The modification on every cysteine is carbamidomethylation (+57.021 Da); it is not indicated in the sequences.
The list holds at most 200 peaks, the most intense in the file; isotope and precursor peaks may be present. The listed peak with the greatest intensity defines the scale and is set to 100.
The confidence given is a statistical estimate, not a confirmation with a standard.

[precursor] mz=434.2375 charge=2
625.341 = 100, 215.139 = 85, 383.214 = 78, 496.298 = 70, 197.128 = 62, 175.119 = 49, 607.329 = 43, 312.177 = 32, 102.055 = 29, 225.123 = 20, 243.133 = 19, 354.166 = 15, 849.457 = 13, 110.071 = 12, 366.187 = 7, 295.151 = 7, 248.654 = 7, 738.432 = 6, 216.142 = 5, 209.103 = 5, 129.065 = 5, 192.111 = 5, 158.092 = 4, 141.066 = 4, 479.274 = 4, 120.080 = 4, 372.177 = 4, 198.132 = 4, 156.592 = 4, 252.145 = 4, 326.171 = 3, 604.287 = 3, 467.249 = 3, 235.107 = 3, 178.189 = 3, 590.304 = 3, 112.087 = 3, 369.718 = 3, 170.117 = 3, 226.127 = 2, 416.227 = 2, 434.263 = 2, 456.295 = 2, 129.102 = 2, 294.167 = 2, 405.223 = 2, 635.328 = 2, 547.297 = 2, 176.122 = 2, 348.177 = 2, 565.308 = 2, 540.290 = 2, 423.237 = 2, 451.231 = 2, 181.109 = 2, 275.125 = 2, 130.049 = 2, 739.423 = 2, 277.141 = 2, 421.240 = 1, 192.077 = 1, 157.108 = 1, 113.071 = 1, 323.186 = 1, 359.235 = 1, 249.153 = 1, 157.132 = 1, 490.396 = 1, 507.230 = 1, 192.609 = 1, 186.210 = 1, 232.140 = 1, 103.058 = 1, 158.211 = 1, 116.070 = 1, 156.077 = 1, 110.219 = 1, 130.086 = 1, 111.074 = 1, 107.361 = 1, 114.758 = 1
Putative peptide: ELELAHR
Assignment confidence: secure
Also possible: none in contention
Calculated mass: 866.4610 Da; Mass error: -0.7 ppm; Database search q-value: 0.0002; Measured neutral mass: 866.460 Da
Fragment matches: 102.055 [a1], 103.058 [a1 13C], 110.071 [imm H], 111.074 [imm H 13C], 112.087 [imm R-NH3], 157.108 [y1-H2O], 158.092 [y1-NH3], 175.119 [y1], 176.122 [y1 13C], 181.109 [internal-AH-CO], 209.103 [internal-AH], 215.139 [a2], 216.142 [a2 13C], 225.123 [b2-H2O], 226.127 [b2-H2O 13C], 243.133 [b2], 248.654 [y4^2], 249.153 [y4^2 13C], 294.167 [y2-H2O], 295.151 [y2-NH3], 312.177 [y2], 354.166 [b3-H2O], 366.187 [y3-NH3], 369.718 [y6^2], 372.177 [b3], 383.214 [y3], 451.231 [internal-ELAH], 467.249 [b4-H2O], 479.274 [y4-NH3], 496.298 [y4], 607.329 [y5-H2O], 625.341 [y5], 738.432 [y6]

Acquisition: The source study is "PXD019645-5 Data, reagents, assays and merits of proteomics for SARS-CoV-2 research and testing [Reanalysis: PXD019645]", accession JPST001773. The digest was prepared with trypsin. Spectrometer: Orbitrap Fusion Lumos.